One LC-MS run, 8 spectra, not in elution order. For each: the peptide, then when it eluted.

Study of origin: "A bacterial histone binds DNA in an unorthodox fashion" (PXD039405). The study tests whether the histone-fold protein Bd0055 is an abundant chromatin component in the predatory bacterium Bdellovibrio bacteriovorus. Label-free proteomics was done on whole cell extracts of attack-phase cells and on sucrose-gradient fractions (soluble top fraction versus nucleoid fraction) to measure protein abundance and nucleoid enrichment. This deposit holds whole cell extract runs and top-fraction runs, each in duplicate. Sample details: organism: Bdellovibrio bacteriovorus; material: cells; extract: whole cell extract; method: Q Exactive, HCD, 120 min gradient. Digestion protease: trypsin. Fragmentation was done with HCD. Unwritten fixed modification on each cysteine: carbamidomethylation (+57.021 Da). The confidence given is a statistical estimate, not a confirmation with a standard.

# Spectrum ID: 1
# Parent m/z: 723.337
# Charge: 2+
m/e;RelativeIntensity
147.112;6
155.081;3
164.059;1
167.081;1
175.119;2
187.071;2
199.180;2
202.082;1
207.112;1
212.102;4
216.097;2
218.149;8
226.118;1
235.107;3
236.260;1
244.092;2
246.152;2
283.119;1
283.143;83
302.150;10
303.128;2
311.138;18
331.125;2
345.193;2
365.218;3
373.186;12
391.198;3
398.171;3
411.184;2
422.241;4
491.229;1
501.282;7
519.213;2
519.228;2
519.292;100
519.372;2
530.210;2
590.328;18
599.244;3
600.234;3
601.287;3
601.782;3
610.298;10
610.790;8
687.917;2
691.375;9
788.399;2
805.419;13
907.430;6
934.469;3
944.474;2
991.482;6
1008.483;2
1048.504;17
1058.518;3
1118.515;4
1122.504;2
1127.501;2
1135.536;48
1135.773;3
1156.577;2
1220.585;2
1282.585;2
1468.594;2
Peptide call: YFSGGENTAPGFAK
Match confidence: 99%
Ions assigned: 147.112: y1, 218.149: y2, 365.218: y3, 422.241: y4, 519.292: y5, 590.328: y6, 691.375: y7, 805.419: y8, 934.469: y9, 991.482: y10, 1048.504: y11, 1135.536: y12, 311.138: b2, 398.171: b3, 788.399: y8-17, 1118.515: y12-17, 283.143: a2, 155.081: int. PG, 187.071: int. GE, 202.082: int. SGG, 207.112: int. FS-28, 216.097: int. NT, 226.118: int. APG, 235.107: int. FS, 244.092: int. EN, 302.150: int. PGF, 331.125: int. SGGE, 373.186: int. APGF
Recorded at 75.9 min

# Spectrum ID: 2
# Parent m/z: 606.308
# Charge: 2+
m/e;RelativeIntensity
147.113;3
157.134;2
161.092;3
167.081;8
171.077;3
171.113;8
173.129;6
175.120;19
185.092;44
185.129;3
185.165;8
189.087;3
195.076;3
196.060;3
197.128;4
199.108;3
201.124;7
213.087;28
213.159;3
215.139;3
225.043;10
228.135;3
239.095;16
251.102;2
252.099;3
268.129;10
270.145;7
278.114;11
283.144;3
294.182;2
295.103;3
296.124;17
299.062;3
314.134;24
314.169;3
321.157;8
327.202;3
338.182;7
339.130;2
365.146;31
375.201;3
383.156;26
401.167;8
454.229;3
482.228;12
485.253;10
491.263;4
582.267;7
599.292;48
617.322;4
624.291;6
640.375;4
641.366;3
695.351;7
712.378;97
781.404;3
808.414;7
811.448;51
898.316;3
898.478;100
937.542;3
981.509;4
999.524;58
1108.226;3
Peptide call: DPTSVLNFYR
Match confidence: 99%
Ions assigned: 175.120: y1, 338.182: y2, 485.253: y3, 599.292: y4, 712.378: y5, 811.448: y6, 898.478: y7, 999.524: y8, 213.087: b2, 314.134: b3, 401.167: b4, 321.157: y2-17, 582.267: y4-17, 695.351: y5-17, 981.509: y8-18, 491.263: y8-18^2, 195.076: b2-18, 296.124: b3-18, 383.156: b4-18, 482.228: b5-18, 185.092: a2, 161.092: int. TS-28, 171.077: int. TS-18, 171.113: int. PT-28, 185.165: int. VL-28, 189.087: int. TS, 199.108: int. PT, 213.159: int. VL, 228.135: int. LN, 327.202: int. VLN, 375.201: int. LNF
Recorded at 122.3 min

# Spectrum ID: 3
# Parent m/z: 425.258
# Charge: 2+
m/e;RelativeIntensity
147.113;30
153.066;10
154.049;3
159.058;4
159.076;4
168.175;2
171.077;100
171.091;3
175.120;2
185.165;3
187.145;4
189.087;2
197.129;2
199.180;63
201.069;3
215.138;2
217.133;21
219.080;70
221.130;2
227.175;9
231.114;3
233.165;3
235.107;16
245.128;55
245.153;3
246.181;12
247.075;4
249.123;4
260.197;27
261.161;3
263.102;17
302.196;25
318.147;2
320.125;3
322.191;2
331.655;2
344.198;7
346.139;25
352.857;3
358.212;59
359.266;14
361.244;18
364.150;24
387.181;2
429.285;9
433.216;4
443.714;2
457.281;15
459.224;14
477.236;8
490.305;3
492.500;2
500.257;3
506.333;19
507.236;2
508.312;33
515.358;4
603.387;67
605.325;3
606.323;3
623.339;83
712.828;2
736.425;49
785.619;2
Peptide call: LLDFTLK
Match confidence: 99%
Ions assigned: 147.113: y1, 260.197: y2, 361.244: y3, 508.312: y4, 623.339: y5, 736.425: y6, 227.175: b2, 490.305: y4-18, 605.325: y5-18, 199.180: a2, 346.139: int. DFT-18, 364.150: int. DFT, 477.236: int. LDFT
Recorded at 111.2 min

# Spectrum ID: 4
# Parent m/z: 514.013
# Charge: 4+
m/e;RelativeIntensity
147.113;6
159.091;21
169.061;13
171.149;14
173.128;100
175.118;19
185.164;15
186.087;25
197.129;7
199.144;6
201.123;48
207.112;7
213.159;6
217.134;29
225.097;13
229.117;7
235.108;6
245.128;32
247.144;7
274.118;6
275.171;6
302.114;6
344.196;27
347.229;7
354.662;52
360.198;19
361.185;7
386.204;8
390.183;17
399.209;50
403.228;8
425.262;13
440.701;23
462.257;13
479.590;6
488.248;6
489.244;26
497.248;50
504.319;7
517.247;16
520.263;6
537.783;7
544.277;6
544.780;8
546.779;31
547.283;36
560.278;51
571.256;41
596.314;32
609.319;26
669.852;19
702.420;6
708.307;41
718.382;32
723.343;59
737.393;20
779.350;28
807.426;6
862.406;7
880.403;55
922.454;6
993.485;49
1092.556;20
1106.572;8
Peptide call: SLGQMTPFVVLTAHGDHSR
Match confidence: 99%
Ions assigned: 175.118: y1, 399.209: y3, 571.256: y5, 708.307: y6, 354.662: y6^2, 779.350: y7, 390.183: y7^2, 880.403: y8, 440.701: y8^2, 993.485: y9, 497.248: y9^2, 1092.556: y10, 546.779: y10^2, 596.314: y11^2, 669.852: y12^2, 718.382: y13^2, 201.123: b2, 386.204: b4, 517.247: b5, 862.406: b8, 245.128: y2-17, 488.248: y9-18^2, 537.783: y10-18^2, 173.128: a2, 171.149: int. VV-28, 185.164: int. VL-28, 186.087: int. GQ, 199.144: int. VV, 213.159: int. VL, 225.097: int. HS, 247.144: int. FV, 344.196: int. PFV, 547.283: y10^2 isotope
Likely interfering peptide: LTNSGSFDWDISHLADGSTHHLR [z=5] - 425.262: y3, 807.426: y7, 922.454: y8, 1106.572: y10
Recorded at 99.4 min

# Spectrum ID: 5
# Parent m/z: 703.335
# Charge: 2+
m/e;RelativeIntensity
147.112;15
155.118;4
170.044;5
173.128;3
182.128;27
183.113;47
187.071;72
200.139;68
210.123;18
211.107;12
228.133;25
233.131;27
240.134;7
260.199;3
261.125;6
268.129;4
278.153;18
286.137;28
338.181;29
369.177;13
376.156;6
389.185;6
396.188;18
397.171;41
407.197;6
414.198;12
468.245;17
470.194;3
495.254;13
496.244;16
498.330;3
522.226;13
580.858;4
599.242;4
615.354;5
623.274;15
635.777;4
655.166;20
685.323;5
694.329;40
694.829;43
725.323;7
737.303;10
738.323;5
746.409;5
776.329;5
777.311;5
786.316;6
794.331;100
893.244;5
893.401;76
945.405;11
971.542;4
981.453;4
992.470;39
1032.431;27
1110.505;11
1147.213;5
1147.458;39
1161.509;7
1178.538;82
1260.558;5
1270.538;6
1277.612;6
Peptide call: QVGEVVGNTDEMK
Match confidence: 99%
Ions assigned: 147.112: y1, 278.153: y2, 407.197: y3, 522.226: y4, 623.274: y5, 737.303: y6, 794.331: y7, 893.401: y8, 992.470: y9, 1178.538: y11, 1277.612: y12, 228.133: b2, 414.198: b4, 261.125: y2-17, 389.185: y3-18, 776.329: y7-18, 777.311: y7-17, 1161.509: y11-17, 1260.558: y12-17, 210.123: b2-18, 211.107: b2-17, 268.129: b3-17, 396.188: b4-18, 397.171: b4-17, 495.254: b5-18, 496.244: b5-17, 981.453: b10-18, 1110.505: b11-18, 200.139: a2, 694.329: p-18^2, 694.829: p-17^2, 187.071: int. GE, 286.137: int. VGE
Likely interfering peptide: M[Oxidation]LDSGYNSADYR [z=2] - 338.181: y2, 376.156: b3, 725.323: y6, 945.405: y8, 1032.431: y9, 1147.458: y10
Recorded at 62.8 min

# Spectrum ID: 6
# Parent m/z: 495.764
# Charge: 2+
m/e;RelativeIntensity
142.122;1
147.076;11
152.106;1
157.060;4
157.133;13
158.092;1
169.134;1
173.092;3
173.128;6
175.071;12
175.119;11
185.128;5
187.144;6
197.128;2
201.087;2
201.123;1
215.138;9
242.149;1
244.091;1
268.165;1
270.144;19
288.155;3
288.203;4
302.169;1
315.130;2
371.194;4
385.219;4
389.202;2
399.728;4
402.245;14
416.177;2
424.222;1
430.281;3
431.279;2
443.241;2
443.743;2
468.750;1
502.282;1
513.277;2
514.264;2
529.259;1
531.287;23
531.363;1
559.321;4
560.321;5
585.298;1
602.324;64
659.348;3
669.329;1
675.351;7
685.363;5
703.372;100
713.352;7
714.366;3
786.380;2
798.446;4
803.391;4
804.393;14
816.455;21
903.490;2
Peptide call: SSLTAENLR
Match confidence: 99%
Ions assigned: 175.119: y1, 288.203: y2, 402.245: y3, 531.287: y4, 602.324: y5, 703.372: y6, 816.455: y7, 903.490: y8, 175.071: b2, 288.155: b3, 389.202: b4, 158.092: y1-17, 385.219: y3-17, 513.277: y4-18, 514.264: y4-17, 585.298: y5-17, 685.363: y6-18, 798.446: y7-18, 399.728: y7-18^2, 443.241: y8-18^2, 157.060: b2-18, 270.144: b3-18, 371.194: b4-18, 147.076: a2, 173.092: int. TA, 173.128: int. SL-28, 187.144: int. LT-28, 197.128: int. LT-18, 201.087: int. AE, 201.123: int. SL, 215.138: int. LT, 244.091: int. EN, 302.169: int. SLT, 315.130: int. AEN, 416.177: int. TAEN
Recorded at 55.7 min

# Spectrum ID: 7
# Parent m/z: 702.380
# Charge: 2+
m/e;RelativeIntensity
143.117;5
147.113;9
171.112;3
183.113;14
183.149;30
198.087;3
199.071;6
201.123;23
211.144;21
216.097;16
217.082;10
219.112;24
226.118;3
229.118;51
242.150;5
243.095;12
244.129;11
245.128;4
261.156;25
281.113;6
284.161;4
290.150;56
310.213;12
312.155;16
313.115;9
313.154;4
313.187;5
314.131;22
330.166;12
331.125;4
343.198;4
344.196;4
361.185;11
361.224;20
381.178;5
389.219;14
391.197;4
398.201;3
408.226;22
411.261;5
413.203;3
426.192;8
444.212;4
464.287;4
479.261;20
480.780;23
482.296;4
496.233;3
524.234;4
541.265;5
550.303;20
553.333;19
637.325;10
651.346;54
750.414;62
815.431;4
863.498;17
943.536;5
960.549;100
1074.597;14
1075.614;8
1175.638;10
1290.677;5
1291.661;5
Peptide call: IDTNPIVTAAFNK
Match confidence: 99%
Ions assigned: 147.113: y1, 261.156: y2, 408.226: y3, 479.261: y4, 550.303: y5, 651.346: y6, 750.414: y7, 863.498: y8, 960.549: y9, 480.780: y9^2, 1074.597: y10, 1175.638: y11, 1290.677: y12, 229.118: b2, 330.166: b3, 444.212: b4, 541.265: b5, 244.129: y2-17, 391.197: y3-17, 943.536: y9-17, 312.155: b3-18, 426.192: b4-18, 524.234: b5-17, 637.325: b6-17, 201.123: a2, 183.149: int. PI-28, 198.087: int. TN-18, 199.071: int. DT-18, 211.144: int. PI, 216.097: int. TN, 217.082: int. DT, 219.112: int. AF, 290.150: int. AAF, 310.213: int. PIV, 313.115: int. DTN-18, 331.125: int. DTN, 343.198: int. VTAA, 411.261: int. PIVT, 482.296: int. PIVTA, 553.333: int. PIVTAA
Recorded at 107.9 min

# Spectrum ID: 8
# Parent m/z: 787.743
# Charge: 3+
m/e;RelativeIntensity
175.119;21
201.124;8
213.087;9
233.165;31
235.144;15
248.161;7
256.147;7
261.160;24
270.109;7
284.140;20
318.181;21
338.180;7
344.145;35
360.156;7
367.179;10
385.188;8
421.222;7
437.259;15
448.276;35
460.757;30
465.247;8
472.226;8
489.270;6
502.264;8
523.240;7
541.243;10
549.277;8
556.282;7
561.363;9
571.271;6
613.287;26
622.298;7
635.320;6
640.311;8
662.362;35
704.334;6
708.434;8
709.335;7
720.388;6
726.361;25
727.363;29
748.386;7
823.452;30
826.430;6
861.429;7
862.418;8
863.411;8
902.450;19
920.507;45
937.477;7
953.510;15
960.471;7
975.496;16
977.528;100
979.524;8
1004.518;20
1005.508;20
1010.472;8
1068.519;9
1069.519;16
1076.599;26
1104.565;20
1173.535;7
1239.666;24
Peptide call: IFGFPWTSSVYVGPDFITVTK
Match confidence: 99%
Ions assigned: 248.161: y2, 448.276: y4, 561.363: y5, 708.434: y6, 823.452: y7, 920.507: y8, 460.757: y8^2, 977.528: y9, 489.270: y9^2, 1076.599: y10, 1239.666: y11, 261.160: b2, 318.181: b3, 465.247: b4, 748.386: b6, 1104.565: b10-18, 233.165: a2, 720.388: a6, 201.124: int. TV, 213.087: int. PD, 256.147: int. PW-28, 270.109: int. GPD, 284.140: int. PW, 360.156: int. PDF, 367.179: int. PWT-18, 385.188: int. PWT
Recorded at 141.7 min